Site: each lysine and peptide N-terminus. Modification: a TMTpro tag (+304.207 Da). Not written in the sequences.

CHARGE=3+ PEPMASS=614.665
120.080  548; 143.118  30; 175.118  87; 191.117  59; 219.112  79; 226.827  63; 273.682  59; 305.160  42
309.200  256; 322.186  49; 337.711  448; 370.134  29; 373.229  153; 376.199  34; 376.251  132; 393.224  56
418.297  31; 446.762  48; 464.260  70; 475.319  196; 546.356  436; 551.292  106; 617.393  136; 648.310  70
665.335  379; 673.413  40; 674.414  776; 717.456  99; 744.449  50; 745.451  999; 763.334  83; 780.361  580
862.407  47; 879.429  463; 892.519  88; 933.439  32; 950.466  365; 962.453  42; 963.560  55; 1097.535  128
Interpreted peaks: 120.080 (immonium F) | 175.118 (y1) | 191.117 (int. AF-CO) | 219.112 (int. AF) | 305.160 (y2-NH3) | 322.186 (y2) | 376.199 (y3-NH3) | 376.251 (b1) | 393.224 (y3) | 464.260 (y4) | 475.319 (b2) | 546.356 (b3) | 551.292 (y5) | 617.393 (b4) | 648.310 (y6-NH3) | 665.335 (y6) | 674.414 (b5) | 717.456 (a6) | 745.451 (b6) | 763.334 (y7-NH3) | 780.361 (y7) | 862.407 (y8-NH3) | 879.429 (y8) | 892.519 (b7) | 933.439 (y9-NH3) | 950.466 (y9) | 963.560 (b8) | 1097.535 (y10)
Match: AVAAGAFAVDNSAAFR (prob. 0.99)
Formula: C76[13C]7H129N21[15N]2O24
Calculated monoisotopic mass: 1840.9756 Da
Share of listed intensity explained: 83%
Backbone bonds with an ion: 15 of 15
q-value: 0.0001
Residues the ladder does not order: none

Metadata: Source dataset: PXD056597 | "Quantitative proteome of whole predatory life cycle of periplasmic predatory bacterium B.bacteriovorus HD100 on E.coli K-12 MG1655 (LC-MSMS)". Taxonomy: Bdellovibrio bacteriovorus HD100. Proteins were cut into peptides with trypsin. Spectrometer: Orbitrap Fusion Lumos.